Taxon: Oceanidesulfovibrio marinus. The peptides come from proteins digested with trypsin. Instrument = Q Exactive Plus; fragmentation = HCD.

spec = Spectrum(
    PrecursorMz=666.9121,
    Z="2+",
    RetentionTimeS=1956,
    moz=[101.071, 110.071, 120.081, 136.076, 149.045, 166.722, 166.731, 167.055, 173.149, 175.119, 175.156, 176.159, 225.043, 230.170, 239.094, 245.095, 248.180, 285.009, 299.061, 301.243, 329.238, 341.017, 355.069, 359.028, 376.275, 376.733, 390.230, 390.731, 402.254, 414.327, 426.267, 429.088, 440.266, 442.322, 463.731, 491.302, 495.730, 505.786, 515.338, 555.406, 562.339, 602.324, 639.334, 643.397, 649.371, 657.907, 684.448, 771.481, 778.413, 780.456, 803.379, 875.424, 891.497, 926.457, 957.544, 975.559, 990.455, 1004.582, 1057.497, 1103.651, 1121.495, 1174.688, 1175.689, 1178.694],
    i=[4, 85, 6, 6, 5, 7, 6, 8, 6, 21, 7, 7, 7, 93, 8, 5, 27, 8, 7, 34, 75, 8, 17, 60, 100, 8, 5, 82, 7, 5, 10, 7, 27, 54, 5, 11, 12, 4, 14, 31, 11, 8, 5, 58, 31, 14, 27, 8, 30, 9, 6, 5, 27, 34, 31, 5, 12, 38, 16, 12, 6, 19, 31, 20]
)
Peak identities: y1 = 376.28; y2 = 491.30; y3 = 562.34; y4 = 649.37; y5 = 778.41; y6 = 891.50; y7 = 1004.58; b1 = 329.24; b2 = 442.32; b3 = 555.41; b4 = 684.45; b5 = 771.48; b7 = 957.54; a1 = 301.24; a2 = 414.33; precursor-H2O++ = 657.91; tag ion = 230.17
Sequence: (+229.16)-VLIESADK(+229.16) (99%)
Mods: a TMT 6/10/11-plex tag on the N-terminus and a TMT 6/10/11-plex tag on K8; Calculated mass: 1331.8066 Da; Error: +2.3 ppm; Cleavages seen: 7 of 7; Observed mass: 1331.810 Da; Order taken from the database: none
Further peaks fit a co-eluting peptide: (+229.16)-TAIQHVMPM(+15.99)LEEAER/3 at m/z 667.34, with y1 = 175.12; b2 = 402.25; b3 = 515.34; b4 = 643.40; b5 = 780.46; y8 = 990.46; y9 = 1121.50